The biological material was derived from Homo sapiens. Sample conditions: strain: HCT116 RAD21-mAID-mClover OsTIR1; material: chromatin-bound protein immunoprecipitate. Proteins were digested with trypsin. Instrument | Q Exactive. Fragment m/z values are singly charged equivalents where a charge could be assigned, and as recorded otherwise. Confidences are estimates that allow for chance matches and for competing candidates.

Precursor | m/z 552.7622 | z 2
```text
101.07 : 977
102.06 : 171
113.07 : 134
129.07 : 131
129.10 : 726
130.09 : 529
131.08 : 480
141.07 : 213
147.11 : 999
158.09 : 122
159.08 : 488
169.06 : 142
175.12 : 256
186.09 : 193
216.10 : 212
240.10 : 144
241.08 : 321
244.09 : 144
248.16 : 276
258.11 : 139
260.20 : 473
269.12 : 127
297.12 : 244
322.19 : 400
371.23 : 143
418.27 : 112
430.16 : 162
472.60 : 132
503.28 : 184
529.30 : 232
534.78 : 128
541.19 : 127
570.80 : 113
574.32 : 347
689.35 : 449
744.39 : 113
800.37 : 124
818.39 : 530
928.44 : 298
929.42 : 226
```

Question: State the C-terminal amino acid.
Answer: Lysine, symbol K.

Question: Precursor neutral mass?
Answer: 1103.510 Da, i.e. (m/z − 1.00728) × 2.

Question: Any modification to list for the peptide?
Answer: Modifications to report: none.

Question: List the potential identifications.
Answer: ASQEDANEIK
Conf.: very strong, 99%

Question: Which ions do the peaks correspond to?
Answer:
- imm. Q, 101.07
- imm. E, 102.06
- y1-H2O, 129.10
- y1-NH3, 130.09
- a2, 131.08
- b2-H2O, 141.07
- y1, 147.11
- internal-AN-CO, 158.09
- b2, 159.08
- internal-AN, 186.09
- internal-SQ, 216.10
- internal-QE-H2O, 240.10
- internal-NE, 244.09
- internal-QE, 258.11
- y2, 260.20
- b3-H2O, 269.12
- y3-H2O, 371.23
- internal-EDAN, 430.16
- y4, 503.28
- y5, 574.32
- y6, 689.35
- y7, 818.39
- y8-H2O, 928.44
- y8-NH3, 929.42

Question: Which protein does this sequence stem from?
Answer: E3 ubiquitin-protein ligase BRE1A (RNF20, Q5VTR2), residues 552 to 561.